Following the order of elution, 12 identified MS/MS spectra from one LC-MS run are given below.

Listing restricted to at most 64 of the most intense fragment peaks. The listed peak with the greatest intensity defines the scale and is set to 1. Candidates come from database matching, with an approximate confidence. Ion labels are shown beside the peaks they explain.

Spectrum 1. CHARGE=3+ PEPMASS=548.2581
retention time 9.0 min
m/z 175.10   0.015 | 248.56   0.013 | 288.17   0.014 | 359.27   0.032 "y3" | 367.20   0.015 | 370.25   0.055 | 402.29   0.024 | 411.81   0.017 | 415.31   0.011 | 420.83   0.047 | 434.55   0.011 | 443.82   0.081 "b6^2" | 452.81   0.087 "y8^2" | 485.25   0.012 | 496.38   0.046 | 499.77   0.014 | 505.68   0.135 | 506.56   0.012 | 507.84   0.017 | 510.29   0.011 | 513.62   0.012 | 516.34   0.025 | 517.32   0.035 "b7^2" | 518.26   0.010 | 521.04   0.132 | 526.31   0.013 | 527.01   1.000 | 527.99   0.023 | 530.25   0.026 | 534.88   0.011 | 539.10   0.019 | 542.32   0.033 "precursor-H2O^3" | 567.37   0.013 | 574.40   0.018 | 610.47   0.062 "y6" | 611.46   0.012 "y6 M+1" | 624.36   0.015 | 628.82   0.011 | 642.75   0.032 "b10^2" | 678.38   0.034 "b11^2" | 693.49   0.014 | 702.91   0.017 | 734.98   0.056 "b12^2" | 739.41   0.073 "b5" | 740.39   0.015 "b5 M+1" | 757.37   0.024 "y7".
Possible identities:
  (+229.16)-HEAGDM(+15.99)M(+15.99)GGHAIR (0.99)
Backbone bonds with an ion: 6 of 12; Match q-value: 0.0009; Taxon: Mus musculus; Neutral mass: 1641.752 Da; Stretches of unproven order: H1-D5, G8-H10

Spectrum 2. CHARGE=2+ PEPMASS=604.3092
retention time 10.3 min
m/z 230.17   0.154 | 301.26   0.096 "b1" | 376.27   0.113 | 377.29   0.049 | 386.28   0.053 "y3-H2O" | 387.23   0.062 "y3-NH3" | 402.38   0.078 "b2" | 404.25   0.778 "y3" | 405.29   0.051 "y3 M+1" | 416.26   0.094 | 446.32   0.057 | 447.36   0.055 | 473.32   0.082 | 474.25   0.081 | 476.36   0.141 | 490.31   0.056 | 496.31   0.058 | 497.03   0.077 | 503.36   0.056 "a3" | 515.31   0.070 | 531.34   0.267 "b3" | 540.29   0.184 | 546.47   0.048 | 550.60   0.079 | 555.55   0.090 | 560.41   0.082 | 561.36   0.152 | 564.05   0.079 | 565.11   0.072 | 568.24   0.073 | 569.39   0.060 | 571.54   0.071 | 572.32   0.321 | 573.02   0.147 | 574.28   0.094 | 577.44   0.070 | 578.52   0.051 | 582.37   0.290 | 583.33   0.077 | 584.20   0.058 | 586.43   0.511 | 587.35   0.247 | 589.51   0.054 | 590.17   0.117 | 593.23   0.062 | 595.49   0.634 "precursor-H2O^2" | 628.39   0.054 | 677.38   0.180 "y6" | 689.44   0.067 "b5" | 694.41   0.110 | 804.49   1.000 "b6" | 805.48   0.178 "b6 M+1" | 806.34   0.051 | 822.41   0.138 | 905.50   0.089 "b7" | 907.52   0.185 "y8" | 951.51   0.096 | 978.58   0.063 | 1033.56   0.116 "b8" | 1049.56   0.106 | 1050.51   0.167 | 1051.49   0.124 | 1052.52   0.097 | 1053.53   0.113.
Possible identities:
  (+229.16)-ATEASDTQR (0.99)
Backbone bonds with an ion: 7 of 8; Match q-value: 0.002; Taxon: Mus musculus; Neutral mass: 1206.604 Da; Stretches of unproven order: A4-S5

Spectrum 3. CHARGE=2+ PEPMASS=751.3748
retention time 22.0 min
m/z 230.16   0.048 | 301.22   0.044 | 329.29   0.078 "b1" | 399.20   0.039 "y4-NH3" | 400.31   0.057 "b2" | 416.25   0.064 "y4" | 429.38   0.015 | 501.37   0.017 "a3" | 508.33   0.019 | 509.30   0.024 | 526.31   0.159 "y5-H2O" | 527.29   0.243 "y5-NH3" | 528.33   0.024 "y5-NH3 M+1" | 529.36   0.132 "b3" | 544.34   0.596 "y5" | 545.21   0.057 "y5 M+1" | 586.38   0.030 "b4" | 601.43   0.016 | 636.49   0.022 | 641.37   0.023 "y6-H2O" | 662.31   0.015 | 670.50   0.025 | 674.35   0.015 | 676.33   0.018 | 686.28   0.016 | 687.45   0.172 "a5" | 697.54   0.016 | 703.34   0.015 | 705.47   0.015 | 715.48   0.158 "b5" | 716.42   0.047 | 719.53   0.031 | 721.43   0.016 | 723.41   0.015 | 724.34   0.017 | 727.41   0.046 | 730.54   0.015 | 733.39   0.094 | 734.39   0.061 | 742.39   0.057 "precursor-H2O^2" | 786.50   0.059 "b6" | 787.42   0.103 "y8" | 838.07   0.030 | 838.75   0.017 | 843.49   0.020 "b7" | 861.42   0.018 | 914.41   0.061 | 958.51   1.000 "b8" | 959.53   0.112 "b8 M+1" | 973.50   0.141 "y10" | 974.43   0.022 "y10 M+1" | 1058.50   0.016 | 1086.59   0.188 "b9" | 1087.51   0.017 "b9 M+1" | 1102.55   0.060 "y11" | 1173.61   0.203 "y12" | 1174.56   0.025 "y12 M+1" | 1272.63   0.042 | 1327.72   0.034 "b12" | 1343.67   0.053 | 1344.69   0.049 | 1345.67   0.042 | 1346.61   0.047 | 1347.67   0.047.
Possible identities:
  (+229.16)-VAEGEAGDQPGSR (0.99)
Backbone bonds with an ion: 10 of 12; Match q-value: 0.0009; Taxon: Mus musculus; Neutral mass: 1500.735 Da; Stretches of unproven order: P10-S12

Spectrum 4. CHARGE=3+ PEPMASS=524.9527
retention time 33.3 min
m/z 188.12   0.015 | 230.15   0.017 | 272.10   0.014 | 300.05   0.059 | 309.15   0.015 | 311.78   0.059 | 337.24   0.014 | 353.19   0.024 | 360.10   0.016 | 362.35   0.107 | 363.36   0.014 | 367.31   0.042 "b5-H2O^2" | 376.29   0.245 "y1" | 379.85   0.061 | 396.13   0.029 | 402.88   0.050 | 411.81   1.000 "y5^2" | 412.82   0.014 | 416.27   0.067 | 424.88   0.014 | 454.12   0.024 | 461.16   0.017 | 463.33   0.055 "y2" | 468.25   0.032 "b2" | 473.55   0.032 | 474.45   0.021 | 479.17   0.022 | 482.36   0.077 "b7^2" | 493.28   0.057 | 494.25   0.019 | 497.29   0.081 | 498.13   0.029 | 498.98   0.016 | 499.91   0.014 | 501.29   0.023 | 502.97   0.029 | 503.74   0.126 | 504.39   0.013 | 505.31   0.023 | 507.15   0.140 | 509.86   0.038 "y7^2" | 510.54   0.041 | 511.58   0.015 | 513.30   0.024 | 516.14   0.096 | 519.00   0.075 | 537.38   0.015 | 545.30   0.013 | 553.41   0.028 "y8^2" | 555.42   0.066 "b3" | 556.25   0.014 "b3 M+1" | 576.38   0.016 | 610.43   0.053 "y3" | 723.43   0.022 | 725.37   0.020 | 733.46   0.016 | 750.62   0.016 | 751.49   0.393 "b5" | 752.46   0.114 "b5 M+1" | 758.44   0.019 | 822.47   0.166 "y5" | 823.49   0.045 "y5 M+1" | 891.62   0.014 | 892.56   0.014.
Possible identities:
  (+229.16)-THSPVPDM(+15.99)SK(+229.16) (0.99)
Backbone bonds with an ion: 6 of 9; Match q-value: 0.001; Taxon: Mus musculus; Neutral mass: 1571.836 Da; Stretches of unproven order: T1-H2, P4-V5, P6-D7

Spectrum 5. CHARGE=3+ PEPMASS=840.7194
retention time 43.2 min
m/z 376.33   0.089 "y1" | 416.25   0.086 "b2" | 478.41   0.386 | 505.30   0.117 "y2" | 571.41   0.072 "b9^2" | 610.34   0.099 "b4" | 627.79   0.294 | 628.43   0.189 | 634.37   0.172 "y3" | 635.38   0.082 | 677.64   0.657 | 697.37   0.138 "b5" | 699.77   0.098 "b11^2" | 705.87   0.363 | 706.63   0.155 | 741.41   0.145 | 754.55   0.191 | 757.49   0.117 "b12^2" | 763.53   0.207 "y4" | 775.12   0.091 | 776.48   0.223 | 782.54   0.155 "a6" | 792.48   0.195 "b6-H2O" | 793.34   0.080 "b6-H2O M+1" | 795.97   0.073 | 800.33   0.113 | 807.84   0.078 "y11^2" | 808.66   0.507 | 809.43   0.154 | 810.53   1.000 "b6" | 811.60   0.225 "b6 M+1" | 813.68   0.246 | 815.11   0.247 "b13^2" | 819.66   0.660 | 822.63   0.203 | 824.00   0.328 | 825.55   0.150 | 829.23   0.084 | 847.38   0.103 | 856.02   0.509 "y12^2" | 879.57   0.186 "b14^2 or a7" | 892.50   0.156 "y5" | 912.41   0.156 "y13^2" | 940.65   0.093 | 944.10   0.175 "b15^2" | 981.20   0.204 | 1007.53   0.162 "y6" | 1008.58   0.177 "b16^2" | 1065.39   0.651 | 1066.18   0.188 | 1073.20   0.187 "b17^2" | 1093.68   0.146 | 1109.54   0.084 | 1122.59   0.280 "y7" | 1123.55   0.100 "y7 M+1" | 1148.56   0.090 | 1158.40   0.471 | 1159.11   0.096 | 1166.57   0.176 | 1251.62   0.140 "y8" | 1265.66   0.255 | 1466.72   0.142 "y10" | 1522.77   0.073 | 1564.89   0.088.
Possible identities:
  (+229.16)-EGGHSLPM(+15.99)SQEDDEEEEK(+229.16) (0.99)
Backbone bonds with an ion: 15 of 17; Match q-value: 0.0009; Taxon: Mus musculus; Neutral mass: 2519.136 Da; Stretches of unproven order: E1-G2, G3-H4

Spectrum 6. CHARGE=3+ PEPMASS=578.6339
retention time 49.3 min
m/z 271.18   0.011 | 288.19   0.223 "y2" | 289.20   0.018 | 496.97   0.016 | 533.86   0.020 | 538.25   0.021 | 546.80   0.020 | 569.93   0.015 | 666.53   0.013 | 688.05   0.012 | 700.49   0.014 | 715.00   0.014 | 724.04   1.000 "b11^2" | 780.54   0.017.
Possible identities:
  (+229.16)-SEESSSRLPEDIR (0.90)
Backbone bonds with an ion: 1 of 12; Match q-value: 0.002; Taxon: Mus musculus; Neutral mass: 1732.880 Da; Stretches of unproven order: S1-D11, I12-R13

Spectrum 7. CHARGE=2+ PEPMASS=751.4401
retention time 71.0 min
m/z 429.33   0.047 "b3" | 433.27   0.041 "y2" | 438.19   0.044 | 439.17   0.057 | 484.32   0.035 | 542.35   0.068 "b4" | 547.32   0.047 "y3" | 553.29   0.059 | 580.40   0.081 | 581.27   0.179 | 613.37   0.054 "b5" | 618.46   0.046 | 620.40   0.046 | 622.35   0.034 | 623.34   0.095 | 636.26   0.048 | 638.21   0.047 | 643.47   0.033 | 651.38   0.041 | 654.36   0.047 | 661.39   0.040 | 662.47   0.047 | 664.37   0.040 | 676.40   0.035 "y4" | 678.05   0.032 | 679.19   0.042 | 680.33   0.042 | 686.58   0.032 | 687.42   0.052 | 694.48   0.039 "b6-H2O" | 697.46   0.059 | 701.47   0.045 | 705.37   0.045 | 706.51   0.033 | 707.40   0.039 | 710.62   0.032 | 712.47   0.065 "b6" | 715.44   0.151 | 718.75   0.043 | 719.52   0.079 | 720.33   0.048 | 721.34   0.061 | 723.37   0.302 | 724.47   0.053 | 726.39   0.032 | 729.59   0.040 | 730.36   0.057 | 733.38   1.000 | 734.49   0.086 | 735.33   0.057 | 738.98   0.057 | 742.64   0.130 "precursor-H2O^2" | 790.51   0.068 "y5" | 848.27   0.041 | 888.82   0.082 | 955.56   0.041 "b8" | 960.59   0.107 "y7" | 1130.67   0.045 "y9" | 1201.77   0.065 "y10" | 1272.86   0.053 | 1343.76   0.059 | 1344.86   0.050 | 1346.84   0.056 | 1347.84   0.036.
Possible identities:
  (+229.16)-AAGIAVNENGK(+229.16) (0.90)
Backbone bonds with an ion: 9 of 10; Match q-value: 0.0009; Taxon: Mus musculus; Neutral mass: 1500.866 Da; Stretches of unproven order: G10-K11

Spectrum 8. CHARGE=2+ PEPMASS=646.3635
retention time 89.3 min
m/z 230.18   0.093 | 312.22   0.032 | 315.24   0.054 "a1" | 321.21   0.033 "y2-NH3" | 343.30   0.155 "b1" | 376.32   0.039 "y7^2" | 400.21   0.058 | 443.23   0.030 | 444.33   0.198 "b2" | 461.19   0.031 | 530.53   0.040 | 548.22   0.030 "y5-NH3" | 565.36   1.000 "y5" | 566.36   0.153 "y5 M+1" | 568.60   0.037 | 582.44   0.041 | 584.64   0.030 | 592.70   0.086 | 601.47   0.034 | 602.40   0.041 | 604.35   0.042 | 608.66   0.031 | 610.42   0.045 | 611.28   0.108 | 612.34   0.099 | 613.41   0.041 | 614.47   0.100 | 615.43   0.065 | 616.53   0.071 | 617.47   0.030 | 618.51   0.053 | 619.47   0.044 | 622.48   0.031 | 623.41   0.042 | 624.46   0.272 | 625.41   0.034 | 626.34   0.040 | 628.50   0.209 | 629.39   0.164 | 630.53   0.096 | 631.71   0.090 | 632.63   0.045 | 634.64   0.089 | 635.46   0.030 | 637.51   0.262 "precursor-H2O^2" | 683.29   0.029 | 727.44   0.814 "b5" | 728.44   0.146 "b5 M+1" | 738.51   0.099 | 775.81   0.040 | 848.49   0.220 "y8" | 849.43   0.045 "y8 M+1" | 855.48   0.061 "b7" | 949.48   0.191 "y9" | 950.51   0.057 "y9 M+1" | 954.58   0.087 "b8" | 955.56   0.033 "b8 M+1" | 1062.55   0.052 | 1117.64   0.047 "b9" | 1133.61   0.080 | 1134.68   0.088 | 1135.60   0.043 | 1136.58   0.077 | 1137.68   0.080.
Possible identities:
  (+229.16)-LTPADAGVYR (0.99)
Backbone bonds with an ion: 7 of 9; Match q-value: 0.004; Taxon: Mus musculus; Neutral mass: 1290.712 Da; Stretches of unproven order: A4-D5, A6-G7

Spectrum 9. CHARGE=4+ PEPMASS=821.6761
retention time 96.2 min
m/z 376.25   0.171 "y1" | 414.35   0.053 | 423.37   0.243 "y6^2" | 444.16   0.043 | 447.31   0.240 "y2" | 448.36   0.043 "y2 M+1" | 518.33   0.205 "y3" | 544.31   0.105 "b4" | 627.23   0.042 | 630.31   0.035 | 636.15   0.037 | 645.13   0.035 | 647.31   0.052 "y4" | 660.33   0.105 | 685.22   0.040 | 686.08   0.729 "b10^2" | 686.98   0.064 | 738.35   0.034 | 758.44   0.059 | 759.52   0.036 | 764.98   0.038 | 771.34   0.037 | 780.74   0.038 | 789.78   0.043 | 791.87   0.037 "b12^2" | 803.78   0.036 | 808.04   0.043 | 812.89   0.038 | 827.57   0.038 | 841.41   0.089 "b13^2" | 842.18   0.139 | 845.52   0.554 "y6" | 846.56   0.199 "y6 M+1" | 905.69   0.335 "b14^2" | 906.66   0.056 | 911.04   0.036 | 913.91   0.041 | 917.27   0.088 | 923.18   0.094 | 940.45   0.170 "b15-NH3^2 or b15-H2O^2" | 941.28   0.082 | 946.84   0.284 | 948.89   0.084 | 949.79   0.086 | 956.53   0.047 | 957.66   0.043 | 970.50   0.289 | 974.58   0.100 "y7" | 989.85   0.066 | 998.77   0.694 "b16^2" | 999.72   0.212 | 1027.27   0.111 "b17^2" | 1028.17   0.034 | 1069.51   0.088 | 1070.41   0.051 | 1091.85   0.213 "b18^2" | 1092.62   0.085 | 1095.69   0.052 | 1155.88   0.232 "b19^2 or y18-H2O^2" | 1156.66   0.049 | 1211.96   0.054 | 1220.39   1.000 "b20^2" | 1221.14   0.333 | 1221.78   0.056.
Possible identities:
  (+229.16)-GEGAPGEEGK(+229.16)PDVQSVGEQEPTEAAK(+229.16) (0.99)
Backbone bonds with an ion: 14 of 25; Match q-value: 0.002; Taxon: Mus musculus; Neutral mass: 3282.675 Da; Stretches of unproven order: G1-A4, P5-K10, P11-D12, S15-V16, P21-T22

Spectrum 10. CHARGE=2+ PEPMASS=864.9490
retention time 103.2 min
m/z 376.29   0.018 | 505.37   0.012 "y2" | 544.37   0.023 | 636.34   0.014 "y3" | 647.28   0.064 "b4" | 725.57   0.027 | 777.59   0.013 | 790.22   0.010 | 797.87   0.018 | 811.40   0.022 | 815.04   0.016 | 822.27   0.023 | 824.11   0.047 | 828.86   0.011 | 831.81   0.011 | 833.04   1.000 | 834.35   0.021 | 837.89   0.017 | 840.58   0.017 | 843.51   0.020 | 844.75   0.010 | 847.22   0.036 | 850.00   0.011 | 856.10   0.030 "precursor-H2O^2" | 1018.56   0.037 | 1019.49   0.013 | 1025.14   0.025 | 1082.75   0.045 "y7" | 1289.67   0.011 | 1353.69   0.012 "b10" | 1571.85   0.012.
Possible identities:
  (+229.16)-SSQDM(+15.99)LSVMEK(+229.16) (0.90)
Backbone bonds with an ion: 4 of 10; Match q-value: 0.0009; Taxon: Mus musculus; Neutral mass: 1727.883 Da; Stretches of unproven order: S1-D4, M5-V8

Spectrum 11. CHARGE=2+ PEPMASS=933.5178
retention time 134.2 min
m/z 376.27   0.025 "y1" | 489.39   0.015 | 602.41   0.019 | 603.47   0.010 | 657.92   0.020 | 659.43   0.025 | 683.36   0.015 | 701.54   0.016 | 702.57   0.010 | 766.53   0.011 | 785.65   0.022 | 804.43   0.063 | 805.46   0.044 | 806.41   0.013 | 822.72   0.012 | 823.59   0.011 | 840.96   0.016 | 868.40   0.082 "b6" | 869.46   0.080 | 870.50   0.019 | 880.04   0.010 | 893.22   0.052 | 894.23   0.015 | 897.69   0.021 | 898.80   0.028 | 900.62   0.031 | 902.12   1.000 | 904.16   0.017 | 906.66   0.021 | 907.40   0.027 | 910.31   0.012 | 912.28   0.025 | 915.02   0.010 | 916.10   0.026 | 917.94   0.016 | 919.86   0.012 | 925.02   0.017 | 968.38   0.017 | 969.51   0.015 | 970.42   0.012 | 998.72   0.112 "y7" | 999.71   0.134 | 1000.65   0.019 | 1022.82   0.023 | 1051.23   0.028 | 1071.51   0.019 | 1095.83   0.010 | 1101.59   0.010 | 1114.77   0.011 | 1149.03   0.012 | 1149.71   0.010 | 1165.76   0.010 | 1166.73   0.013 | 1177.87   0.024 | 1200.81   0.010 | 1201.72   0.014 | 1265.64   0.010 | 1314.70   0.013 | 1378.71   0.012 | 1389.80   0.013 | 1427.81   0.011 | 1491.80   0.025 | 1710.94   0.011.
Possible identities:
  (+229.16)-TM(+15.99)STSDPAEVLIK(+229.16) (0.90)
Backbone bonds with an ion: 2 of 12; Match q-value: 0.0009; Taxon: Mus musculus; Neutral mass: 1865.021 Da; Stretches of unproven order: T1-D6, P7-I12

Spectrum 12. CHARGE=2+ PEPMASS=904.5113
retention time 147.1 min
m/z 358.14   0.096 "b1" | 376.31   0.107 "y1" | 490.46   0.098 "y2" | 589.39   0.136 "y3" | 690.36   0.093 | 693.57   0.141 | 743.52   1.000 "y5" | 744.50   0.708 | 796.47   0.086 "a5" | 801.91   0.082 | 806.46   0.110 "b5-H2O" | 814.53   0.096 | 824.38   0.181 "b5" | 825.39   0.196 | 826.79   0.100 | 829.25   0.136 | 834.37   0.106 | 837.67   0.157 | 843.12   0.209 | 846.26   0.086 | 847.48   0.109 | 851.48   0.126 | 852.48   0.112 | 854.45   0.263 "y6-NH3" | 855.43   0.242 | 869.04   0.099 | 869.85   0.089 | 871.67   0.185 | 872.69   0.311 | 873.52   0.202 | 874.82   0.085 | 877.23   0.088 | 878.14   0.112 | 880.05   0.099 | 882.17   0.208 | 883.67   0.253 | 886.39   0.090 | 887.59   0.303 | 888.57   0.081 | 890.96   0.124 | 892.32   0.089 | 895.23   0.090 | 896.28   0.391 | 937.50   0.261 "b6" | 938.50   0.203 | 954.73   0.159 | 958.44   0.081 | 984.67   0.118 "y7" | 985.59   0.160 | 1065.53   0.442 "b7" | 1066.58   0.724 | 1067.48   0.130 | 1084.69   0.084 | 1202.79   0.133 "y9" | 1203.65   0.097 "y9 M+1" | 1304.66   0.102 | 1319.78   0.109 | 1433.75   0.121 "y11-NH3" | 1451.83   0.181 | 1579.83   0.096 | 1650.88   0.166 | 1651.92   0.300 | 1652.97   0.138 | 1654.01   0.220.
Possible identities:
  (+229.16)-QFTSMLQPGVNK(+229.16) (0.99)
Backbone bonds with an ion: 8 of 11; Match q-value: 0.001; Taxon: Mus musculus; Neutral mass: 1807.008 Da; Stretches of unproven order: F2-T3, S4-M5, P8-G9

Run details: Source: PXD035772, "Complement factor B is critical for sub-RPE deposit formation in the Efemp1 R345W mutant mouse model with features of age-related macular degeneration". Species: Mus musculus. The study tests whether alternative complement pathway factor B (Cfb) is needed for sub-RPE deposit formation in Efemp1 R345W knock-in mice, a model with features of age-related macular degeneration. Eye proteomes from aged mice of different genotypes were compared by TMT11 multiplexed quantitative proteomics. All runs are fractions of one pooled labelled sample. Digestion protease: trypsin. Spectra from Orbitrap Fusion Lumos, fragmentation method CID. Low-resolution MS/MS; allow 0.5 m/z on fragment masses.